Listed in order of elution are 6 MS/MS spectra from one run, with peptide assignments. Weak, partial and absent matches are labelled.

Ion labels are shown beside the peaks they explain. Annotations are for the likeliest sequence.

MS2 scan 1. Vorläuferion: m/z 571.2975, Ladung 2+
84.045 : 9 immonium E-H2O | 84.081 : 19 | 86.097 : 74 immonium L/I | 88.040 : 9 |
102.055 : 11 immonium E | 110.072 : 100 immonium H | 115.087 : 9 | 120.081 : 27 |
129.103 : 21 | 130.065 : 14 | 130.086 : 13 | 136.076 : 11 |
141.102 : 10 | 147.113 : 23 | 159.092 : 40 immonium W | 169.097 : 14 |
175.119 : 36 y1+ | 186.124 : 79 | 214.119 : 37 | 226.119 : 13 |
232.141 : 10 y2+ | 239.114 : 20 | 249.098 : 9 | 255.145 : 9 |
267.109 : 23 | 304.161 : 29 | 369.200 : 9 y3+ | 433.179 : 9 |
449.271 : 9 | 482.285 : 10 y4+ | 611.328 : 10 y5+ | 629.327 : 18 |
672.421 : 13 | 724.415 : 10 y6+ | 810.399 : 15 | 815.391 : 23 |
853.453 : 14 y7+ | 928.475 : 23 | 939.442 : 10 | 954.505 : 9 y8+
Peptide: WTELEIHGR picked at isotope +1
Confidence: 0.99
Next best: none
Bond coverage: 8 of 8 | Measured neutral mass: 1140.580 Da (M+1 peak)

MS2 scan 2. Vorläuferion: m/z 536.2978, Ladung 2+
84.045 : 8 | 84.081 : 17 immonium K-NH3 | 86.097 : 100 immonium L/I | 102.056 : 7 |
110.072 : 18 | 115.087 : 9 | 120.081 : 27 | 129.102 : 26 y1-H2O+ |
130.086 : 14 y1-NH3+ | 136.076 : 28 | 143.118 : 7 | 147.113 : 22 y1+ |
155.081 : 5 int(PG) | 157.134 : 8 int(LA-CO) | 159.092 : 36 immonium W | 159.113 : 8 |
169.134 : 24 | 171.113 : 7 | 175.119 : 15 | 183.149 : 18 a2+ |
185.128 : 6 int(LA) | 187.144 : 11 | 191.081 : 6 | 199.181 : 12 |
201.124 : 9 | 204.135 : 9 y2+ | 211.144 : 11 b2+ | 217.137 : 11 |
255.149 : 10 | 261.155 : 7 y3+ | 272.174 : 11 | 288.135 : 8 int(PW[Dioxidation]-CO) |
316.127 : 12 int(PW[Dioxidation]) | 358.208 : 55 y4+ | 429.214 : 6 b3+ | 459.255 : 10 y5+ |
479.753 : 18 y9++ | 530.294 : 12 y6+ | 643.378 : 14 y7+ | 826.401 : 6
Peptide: LPW[Dioxidation]LATPGGK
Confidence: 0.90
Next best: none
Mass error: +4.7 ppm | Bond coverage: 9 of 9 | Measured neutral mass: 1070.581 Da

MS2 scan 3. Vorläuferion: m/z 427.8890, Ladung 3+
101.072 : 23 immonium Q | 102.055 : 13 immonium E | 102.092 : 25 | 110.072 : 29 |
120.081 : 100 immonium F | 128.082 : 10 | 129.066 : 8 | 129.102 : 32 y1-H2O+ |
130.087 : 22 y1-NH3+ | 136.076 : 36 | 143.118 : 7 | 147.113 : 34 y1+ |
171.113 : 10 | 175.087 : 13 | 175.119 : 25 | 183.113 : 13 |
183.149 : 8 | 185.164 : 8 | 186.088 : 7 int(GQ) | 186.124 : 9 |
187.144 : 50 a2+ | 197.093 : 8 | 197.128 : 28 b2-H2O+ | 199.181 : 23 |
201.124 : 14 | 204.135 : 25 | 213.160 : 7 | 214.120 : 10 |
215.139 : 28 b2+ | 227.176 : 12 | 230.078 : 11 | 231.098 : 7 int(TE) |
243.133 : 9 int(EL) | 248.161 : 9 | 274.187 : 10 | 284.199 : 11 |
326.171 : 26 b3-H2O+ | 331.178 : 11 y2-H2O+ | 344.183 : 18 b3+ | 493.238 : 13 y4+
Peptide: LTELFGQGSW[Oxidation]K
Confidence: 0.40
Next best: none
Measured neutral mass: 1280.645 Da

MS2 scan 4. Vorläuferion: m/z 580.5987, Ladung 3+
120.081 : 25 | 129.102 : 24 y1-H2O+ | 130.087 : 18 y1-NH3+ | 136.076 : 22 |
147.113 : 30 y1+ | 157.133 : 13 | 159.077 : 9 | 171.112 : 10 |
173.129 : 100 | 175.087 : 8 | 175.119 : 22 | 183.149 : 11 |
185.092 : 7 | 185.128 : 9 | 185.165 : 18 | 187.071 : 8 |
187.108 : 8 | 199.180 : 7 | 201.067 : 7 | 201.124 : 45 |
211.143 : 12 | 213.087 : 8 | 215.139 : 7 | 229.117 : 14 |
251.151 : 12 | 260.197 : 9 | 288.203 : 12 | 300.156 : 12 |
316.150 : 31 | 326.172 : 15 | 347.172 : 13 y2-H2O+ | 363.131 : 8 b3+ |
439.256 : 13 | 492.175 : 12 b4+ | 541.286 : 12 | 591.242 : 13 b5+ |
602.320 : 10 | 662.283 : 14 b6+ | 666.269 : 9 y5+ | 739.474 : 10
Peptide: M[Oxidation]SQEVAIDALGDEW[Dioxidation]K
Confidence: 0.40
Next best: none
Measured neutral mass: 1738.774 Da

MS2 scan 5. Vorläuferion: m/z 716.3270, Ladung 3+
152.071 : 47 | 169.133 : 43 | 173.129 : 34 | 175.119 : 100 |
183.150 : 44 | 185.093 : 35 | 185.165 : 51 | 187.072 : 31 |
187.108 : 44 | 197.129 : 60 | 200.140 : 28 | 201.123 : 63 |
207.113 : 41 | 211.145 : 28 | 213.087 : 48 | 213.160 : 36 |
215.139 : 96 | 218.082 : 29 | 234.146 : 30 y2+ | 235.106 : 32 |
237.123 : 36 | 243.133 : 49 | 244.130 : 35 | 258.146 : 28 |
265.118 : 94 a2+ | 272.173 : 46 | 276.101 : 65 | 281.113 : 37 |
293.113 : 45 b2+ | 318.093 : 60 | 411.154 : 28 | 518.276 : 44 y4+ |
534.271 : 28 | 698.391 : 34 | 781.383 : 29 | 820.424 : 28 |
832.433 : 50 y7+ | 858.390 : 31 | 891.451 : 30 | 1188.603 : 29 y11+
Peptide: YESDEVSFADGISNIHFSK picked at isotope +2
Confidence: 0.75
Next best: none
Measured neutral mass: 2145.959 Da (M+2 peak)

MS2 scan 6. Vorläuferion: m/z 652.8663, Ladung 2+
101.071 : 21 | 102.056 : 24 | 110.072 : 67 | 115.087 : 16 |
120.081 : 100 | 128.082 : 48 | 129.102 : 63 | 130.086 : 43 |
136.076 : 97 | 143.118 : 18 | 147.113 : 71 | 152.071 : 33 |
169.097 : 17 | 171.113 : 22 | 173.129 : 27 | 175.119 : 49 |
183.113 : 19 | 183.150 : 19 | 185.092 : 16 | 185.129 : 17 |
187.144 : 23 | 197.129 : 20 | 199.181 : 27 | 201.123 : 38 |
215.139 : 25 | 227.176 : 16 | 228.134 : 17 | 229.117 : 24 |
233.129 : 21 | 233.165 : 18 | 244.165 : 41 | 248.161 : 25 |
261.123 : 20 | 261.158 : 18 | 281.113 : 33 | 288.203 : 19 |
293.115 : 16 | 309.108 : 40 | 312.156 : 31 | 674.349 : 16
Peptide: unassigned
Measured neutral mass: 1303.718 Da

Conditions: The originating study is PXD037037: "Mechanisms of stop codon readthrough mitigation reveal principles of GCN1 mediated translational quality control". The study covers Caenorhabditis elegans and Homo sapiens. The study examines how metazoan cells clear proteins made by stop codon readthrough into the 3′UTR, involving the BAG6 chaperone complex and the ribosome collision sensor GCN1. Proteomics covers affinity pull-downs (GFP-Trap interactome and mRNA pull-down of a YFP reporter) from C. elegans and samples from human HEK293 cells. The digesting enzyme was trypsin. Which instrument and fragmentation? Q Exactive HF and HCD.